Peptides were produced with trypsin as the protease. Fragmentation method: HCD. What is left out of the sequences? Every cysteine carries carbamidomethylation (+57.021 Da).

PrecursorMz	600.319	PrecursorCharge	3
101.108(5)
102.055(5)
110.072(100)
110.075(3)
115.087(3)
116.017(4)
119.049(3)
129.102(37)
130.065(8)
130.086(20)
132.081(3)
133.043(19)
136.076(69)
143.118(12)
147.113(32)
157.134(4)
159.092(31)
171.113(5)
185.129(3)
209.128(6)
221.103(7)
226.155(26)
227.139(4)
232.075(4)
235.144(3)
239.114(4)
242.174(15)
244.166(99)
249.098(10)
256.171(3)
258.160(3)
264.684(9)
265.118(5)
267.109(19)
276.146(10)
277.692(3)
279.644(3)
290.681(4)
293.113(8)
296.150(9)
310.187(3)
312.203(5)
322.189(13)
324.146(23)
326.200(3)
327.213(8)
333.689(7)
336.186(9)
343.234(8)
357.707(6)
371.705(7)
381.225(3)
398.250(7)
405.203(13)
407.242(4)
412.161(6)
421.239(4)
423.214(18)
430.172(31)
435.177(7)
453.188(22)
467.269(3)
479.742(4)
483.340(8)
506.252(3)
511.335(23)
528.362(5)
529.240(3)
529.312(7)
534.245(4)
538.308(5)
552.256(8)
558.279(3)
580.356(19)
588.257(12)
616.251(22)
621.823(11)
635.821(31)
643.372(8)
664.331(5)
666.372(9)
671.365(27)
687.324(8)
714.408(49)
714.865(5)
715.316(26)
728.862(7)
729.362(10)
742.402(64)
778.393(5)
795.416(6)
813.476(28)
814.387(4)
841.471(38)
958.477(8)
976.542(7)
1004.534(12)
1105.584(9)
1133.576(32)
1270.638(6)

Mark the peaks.
147.113: y1
244.166: y2
343.234: y3
529.312: y4
666.372: y5
333.689: y5²⁺
795.416: y6
958.477: y7
479.742: y7²⁺
171.113: b2
327.213: b3
398.250: b4
511.335: b5
256.171: b5²⁺
671.365: b6
336.186: b6²⁺
742.402: b7
371.705: b7²⁺
841.471: b8
421.239: b8²⁺
1004.534: b9
1133.576: b10
1270.638: b11
635.821: b11²⁺
728.862: b12²⁺
778.393: b13²⁺
129.102: y1-H2O
130.086: y1-NH3
226.155: y2-H2O
227.139: y2-NH3
310.187: b3-NH3
381.225: b4-NH3
143.118: a2
483.340: a5
643.372: a6
714.408: a7
813.476: a8
976.542: a9
1105.584: a10
157.134: internal AL-CO
185.129: internal AL
232.075: internal CA
239.114: internal EH-CO
249.098: internal EH-H2O
265.118: internal YE-CO
267.109: internal EH
293.113: internal YE
296.150: internal HW-CO
324.146: internal HW
412.161: internal YEH-H2O
423.214: internal HWV
430.172: internal YEH
435.177: internal EHW-H2O
453.188: internal EHW
529.240: internal VYEH
552.256: internal EHWV
616.251: internal YEHW
101.108: imm K
102.055: imm E
110.072: imm H
133.043: imm C(cam)
136.076: imm Y
159.092: imm W
729.362: b12²⁺ isotope

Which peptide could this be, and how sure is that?
#1 AVRALCAVYEHWVPK: 99%

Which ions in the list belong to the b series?
b2, b3, b4, b5, b6, b7, b8, b9, b10, b11, b12 and b13.